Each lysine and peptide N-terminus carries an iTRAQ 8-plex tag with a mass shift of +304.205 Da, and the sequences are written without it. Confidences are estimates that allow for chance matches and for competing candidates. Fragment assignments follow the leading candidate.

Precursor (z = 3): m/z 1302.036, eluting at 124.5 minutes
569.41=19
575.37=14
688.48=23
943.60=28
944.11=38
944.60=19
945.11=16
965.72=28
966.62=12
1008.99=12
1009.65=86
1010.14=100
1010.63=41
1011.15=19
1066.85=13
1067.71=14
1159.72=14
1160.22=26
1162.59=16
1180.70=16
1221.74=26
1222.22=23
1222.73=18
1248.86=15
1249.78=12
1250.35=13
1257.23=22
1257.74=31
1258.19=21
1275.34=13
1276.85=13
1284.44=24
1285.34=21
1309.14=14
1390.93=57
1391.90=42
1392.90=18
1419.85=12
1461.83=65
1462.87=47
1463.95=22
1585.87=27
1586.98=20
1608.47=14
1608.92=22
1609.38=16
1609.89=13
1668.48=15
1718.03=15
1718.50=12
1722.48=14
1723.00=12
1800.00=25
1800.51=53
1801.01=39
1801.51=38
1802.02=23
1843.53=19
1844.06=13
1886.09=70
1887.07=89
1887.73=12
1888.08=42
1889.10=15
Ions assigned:
569.41,y5
575.37,b3
688.48,b4
944.11,y18++
965.72,y9
966.62,y9 13C
1009.65,b14++
1160.22,y19++
1162.59,b10-H2O
1180.70,b10
1221.74,b18++
1257.23,b19++
1276.85,y12-H2O or b11-NH3
1419.85,b22++
1462.87,y14
1463.95,y14 13C
1585.87,b13
1586.98,b13 13C
1608.92,y28++
1668.48,b27++
1718.03,b28++
1722.48,y30++
1887.07,y18
Best hit: GVNIGGAGSYIYEKPPTEAPQ(+0.98)VTGPIEVPVVR
Est. probability: 65%
Next best: none in contention
Observed mass: 3903.086 Da

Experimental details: The sample was taken from Rattus norvegicus. Conditions of this sample: strain: Sprague Dawley; material: primary neonatal cardiomyocytes; treatment: anti-Flag immunoprecipitation; medium: DMEM/F12 with 10% fetal bovine serum; mixed conditions: 3 Flag-MEF2A transfected and 3 non-transfected control IPs. Enzymatic digestion was performed using trypsin. Spectra were recorded on Orbitrap Fusion using CID fragmentation. MS2 resolution: low (0.5 m/z tolerance).